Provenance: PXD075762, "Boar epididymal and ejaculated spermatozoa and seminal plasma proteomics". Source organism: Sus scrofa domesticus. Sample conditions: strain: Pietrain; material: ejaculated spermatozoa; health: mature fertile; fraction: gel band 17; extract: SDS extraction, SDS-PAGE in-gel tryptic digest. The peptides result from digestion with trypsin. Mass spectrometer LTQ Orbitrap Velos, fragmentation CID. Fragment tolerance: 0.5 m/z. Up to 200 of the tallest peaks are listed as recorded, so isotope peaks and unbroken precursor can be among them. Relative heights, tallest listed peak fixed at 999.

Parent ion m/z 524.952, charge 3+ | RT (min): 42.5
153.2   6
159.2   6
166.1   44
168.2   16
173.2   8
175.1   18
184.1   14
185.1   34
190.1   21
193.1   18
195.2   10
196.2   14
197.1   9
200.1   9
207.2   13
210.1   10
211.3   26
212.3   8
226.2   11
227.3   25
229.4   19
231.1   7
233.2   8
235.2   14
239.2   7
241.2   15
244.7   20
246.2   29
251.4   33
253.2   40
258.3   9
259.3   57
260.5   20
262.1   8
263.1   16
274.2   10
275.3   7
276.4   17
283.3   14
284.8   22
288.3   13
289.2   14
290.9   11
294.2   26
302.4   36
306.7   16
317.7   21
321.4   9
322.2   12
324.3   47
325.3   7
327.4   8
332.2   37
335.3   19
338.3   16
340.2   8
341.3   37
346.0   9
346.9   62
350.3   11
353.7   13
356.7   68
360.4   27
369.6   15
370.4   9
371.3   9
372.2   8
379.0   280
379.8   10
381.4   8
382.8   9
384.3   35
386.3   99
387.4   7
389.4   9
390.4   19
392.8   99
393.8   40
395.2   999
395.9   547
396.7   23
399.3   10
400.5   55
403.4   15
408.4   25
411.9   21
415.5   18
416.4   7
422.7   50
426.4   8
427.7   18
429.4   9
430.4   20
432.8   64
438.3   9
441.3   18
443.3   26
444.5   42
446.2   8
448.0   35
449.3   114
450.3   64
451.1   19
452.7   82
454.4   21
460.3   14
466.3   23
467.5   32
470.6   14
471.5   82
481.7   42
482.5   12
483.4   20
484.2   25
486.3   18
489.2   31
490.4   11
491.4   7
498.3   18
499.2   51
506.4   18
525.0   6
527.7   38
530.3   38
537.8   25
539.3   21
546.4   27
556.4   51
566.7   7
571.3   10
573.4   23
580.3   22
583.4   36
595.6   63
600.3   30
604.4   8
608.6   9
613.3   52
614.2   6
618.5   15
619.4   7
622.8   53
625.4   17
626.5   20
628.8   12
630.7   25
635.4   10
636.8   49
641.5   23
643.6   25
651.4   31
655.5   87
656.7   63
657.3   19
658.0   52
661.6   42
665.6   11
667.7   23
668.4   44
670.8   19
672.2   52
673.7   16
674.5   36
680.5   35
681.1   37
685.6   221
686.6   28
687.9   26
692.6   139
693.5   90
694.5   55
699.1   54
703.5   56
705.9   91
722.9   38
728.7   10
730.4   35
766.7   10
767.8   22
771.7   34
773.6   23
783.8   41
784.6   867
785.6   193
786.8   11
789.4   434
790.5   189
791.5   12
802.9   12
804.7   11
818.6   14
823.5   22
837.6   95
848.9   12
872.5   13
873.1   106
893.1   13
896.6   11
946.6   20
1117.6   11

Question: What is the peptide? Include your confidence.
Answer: KIQEWVPPSTPYK, probability 0.95

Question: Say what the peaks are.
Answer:
- y7-H2O²⁺, 386.3
- b6²⁺, 392.8
- y7²⁺, 395.2
- a4, 471.5
- y5, 595.6
- b5, 685.6
- b5 M+1, 686.6
- y6, 692.6
- b6, 784.6
- b6 M+1, 785.6
- y7, 789.4
- y7 M+1, 790.5

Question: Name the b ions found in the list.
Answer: b5 and b6.